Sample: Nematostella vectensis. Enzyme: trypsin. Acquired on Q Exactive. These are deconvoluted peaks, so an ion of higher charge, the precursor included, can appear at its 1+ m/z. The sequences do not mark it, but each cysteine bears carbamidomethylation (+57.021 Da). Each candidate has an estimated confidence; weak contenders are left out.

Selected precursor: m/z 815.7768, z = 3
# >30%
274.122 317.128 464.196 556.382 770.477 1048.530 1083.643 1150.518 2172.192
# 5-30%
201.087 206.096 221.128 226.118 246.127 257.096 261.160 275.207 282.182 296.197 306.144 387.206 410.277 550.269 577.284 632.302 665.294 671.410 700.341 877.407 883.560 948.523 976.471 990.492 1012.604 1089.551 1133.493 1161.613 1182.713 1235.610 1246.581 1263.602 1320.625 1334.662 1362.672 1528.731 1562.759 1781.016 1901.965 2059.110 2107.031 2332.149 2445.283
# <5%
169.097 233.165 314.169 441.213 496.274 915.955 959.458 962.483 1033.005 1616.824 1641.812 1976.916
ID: LCLYDGKEGNLVAEIVDPALKK (0.99)
Modifications: only the fixed ones; Theoretical neutral mass: 2444.2985 Da; Precursor error: +4.1 ppm; Explained intensity: 64%; Protein match: Actin-interacting protein 1 (NEMVEDRAFT_v1g164461, A7RZB4); Protein positions: 214-235; Organism: Nematostella vectensis; Order taken from the database: L1-C2, G6-N10, P18-L20
Ions assigned: 556.382 is y5, 1083.643 is y10, 274.122 is b2, 1150.518 is b10, 770.477 is y7, 2172.192 is y20, 883.560 is y8, 387.206 is b3, 2059.110 is y19, 671.410 is y6, 1182.713 is y11, 1012.604 is y9, 1235.610 is a11, 1263.602 is b11, 1362.672 is b12, 246.127 is a2, 632.302 is b11^2, 1781.016 is y17, 410.277 is internal PALK, 1562.759 is b14, 275.207 is y2, 665.294 is b5, 948.523 is y18^2, 282.182 is internal PAL, 1246.581 is b11-NH3, 1133.493 is b10-NH3, 201.087 is internal AE, 550.269 is b4, 314.169 is internal AEI, 169.097 is internal PA